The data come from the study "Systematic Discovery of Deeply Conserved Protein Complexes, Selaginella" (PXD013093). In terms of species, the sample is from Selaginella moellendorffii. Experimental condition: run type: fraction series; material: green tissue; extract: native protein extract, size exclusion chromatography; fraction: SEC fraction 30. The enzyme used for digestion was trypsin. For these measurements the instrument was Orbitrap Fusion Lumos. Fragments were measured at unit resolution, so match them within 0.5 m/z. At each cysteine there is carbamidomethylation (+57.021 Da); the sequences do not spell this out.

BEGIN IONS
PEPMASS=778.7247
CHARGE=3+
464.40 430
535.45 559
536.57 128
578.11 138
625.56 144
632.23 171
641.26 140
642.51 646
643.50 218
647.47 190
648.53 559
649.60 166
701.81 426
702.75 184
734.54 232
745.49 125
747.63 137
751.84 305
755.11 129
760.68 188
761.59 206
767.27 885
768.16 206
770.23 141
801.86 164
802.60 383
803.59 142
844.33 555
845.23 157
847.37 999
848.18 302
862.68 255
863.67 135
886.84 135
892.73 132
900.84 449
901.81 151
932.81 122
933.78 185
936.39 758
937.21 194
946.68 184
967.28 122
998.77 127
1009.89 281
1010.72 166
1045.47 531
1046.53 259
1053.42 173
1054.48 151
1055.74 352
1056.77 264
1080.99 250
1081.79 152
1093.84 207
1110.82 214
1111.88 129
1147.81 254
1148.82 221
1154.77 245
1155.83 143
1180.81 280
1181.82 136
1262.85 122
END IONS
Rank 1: TQLEAVCPGVVSCADVLAFAAR, secure, 99%
Mods: only the fixed ones | Formula: C100H164N28O32S2 | Mass error: +0.6 ppm | Matched intensity: 64% | Bonds covered: 14 of 21 | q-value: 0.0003 | Precursor neutral mass: 2333.152 Da | Residues whose order the peaks leave open: T1-Q2, L3-V6, P8-V10, A21-R22
Fragment assignments: 464.40 y4; 535.45 y5; 648.53 y6; 747.63 y7; 862.68 y8; 933.78 y9; 1093.84 y10; 1180.81 y11; 767.27 y15^2; 847.37 y16^2; 1053.42 y20^2; 642.51 b6; 802.60 b7; 1055.74 b10; 1154.77 b11; 578.11 b11^2; 701.81 b13^2; 844.33 b16^2; 900.84 b17^2; 936.39 b18^2; 1009.89 b19^2; 1045.47 b20^2; 536.57 y5+i; 643.50 b6+i; 649.60 y6+i; 803.59 b7+i; 863.67 y8+i; 1056.77 b10+i; 1155.83 b11+i; 1181.82 y11+i